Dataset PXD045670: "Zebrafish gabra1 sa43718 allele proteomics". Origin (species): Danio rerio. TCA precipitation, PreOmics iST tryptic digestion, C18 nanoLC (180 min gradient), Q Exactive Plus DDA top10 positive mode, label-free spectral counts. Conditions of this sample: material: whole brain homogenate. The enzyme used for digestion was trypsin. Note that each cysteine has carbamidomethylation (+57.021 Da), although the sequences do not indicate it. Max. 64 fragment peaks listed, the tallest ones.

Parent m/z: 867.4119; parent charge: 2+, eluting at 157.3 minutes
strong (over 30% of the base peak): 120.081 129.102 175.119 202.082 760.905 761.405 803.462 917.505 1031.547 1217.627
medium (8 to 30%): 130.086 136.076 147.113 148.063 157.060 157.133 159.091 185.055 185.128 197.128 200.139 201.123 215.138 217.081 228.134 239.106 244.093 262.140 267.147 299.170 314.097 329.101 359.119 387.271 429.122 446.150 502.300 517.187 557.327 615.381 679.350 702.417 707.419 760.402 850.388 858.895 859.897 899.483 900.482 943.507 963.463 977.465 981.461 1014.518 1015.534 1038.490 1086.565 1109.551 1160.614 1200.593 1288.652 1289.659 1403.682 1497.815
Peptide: SNEDAWNNTSIDLVR, very high, 99%
Molecular formula: C72H112N22O28; Calculated monoisotopic mass: 1732.8016 Da; Error: +4.4 ppm; Cleavages seen: 12 of 14; Species: Danio rerio; Precursor neutral mass: 1732.809 Da; Residues the ladder does not order: S1-N2, L13-V14
What each peak is: 159.091 imm(W) | 175.119 y1 | 185.055 b2-NH3 | 201.123 int(SI) | 202.082 b2 | 244.093 int(NE) | 314.097 b3-NH3 | 359.119 int(NED) | 387.271 y3 | 429.122 b4-NH3 | 446.150 b4 | 502.300 y4 | 517.187 b5 | 615.381 y5 | 702.417 y6 | 803.462 y7 | 858.895 precursor-NH3++ | 900.482 y8-NH3 | 917.505 y8 | 1014.518 y9-NH3 | 1031.547 y9 | 1200.593 y10-NH3 | 1217.627 y10 | 1288.652 y11 | 1289.659 y11 isotope | 1403.682 y12